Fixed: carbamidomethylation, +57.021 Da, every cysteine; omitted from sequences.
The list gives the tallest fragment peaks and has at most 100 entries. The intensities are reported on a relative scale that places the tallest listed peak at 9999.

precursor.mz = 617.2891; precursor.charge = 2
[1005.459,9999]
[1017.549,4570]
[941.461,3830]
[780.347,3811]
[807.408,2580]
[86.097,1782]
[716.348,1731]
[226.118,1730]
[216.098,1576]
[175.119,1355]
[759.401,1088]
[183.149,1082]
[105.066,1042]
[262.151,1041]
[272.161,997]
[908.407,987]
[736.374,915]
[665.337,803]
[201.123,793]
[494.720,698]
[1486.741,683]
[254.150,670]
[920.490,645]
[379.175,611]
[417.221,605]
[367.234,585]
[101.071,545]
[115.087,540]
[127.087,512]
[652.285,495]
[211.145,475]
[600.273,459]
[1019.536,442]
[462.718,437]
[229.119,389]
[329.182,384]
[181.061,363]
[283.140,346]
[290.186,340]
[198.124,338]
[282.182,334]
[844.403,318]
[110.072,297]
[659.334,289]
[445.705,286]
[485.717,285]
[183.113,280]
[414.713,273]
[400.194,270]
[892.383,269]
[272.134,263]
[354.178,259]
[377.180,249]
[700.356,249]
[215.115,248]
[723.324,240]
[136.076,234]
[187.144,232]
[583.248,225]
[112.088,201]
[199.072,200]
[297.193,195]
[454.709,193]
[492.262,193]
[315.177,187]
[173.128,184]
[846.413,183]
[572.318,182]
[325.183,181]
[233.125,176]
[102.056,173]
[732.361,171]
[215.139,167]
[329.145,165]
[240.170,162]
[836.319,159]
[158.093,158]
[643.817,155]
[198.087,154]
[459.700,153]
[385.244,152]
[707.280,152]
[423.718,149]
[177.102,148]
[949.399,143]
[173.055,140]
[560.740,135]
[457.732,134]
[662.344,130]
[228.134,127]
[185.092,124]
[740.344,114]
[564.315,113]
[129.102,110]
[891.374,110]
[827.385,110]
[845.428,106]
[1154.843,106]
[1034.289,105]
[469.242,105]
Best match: IDPQGACIGM(+15.99)R [firm, 99%]
PTMs: oxidation on M10
Calculated mass: 1232.5642 Da
Matched intensity: 46%
Bond coverage: 9 of 10
Neutral mass: 1232.564 Da
Marked peaks: 175.119 (y1), 379.175 (y3), 492.262 (y4), 652.285 (y5), 723.324 (y6), 780.347 (y7), 908.407 (y8), 454.709 (y8^2+), 1005.459 (y9), 560.740 (y10^2+), 229.119 (b2), 158.093 (y1-NH3), 315.177 (y3-CH4SO), 716.348 (y7-CH4SO), 844.403 (y8-CH4SO), 891.374 (y8-NH3), 941.461 (y9-CH4SO), 494.720 (y9-NH3^2+), 201.123 (a2), 283.140 (internal PQG), 354.178 (internal PQGA), 86.097 (Imm-L/I), 101.071 (Imm-Q), 112.088 (Imm-R-NH3)

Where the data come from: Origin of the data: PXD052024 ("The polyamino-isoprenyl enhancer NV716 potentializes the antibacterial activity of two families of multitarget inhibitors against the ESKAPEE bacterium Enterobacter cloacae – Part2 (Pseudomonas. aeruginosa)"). The biological material was derived from Pseudomonas aeruginosa BWHPSA046. Recorded for this sample: strain: PAO1; material: total cell lysate; extract: streptavidin enrichment of desthiobiotin-clicked proteins. Proteolysis was carried out with trypsin. MS instrument: Q Exactive Plus. Where isotope peaks gave a fragment's charge, it was converted to its singly charged m/z.